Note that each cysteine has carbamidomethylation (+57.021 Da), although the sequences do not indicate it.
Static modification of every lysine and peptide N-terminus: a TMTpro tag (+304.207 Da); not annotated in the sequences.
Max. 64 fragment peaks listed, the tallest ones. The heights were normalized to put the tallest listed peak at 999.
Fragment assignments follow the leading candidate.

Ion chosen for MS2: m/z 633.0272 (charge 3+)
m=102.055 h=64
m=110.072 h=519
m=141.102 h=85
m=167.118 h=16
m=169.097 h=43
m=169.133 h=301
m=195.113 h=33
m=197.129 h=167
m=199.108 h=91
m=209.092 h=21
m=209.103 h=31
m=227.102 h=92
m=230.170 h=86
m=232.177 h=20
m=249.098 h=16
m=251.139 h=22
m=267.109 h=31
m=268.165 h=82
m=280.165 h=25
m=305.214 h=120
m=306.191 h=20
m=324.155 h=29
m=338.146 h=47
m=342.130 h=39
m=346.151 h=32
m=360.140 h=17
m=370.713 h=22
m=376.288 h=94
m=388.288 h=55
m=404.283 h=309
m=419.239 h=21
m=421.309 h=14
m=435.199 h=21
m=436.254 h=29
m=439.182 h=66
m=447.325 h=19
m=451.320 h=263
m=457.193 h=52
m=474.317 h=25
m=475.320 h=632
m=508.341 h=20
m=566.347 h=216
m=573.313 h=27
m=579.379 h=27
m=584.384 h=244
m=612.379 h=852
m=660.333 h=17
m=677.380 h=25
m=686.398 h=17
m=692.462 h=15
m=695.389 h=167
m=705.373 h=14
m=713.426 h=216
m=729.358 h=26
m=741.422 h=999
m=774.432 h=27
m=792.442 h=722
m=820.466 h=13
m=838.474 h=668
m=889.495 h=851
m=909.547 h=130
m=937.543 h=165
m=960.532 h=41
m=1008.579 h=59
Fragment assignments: 451.320 y1 | 566.347 y2 | 695.389 y3 | 792.442 y4 | 889.495 y5 | 960.532 y6 | 404.283 b1 | 475.320 b2 | 612.379 b3 | 741.422 b4 | 838.474 b5 | 937.543 b6 | 1008.579 b7 | 677.380 y3-H2O | 774.432 y4-H2O | 820.466 b5-H2O | 376.288 a1 | 447.325 a2 | 584.384 a3 | 713.426 a4 | 909.547 a6 | 141.102 internal AP-CO | 167.118 internal PP-CO | 169.097 internal AP | 169.133 internal PV-CO | 195.113 internal PP | 197.129 internal PV | 199.108 internal EP-CO | 209.092 internal EP-H2O | 209.103 internal AH | 227.102 internal EP | 249.098 internal HE-H2O | 267.109 internal HE | 268.165 internal PVA | 324.155 internal PPE | 338.146 internal AHE | 342.130 internal PED | 435.199 internal AHEP | 439.182 internal PPED | 102.055 immonium E | 110.072 immonium H | 305.214 tag ion
Putative peptide: VAHEPVAPPEDK
ID confidence: very high
Other contenders: n/a
Monoisotopic mass: 1896.0602 Da; Share of listed intensity explained: 93%; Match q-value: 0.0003; Neutral mass: 1896.060 Da; Order not shown by the fragments: none

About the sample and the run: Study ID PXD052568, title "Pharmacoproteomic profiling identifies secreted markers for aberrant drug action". Species: Homo sapiens. Experimental condition: strain: HepaRG. The protein sample was treated with trypsin for digestion.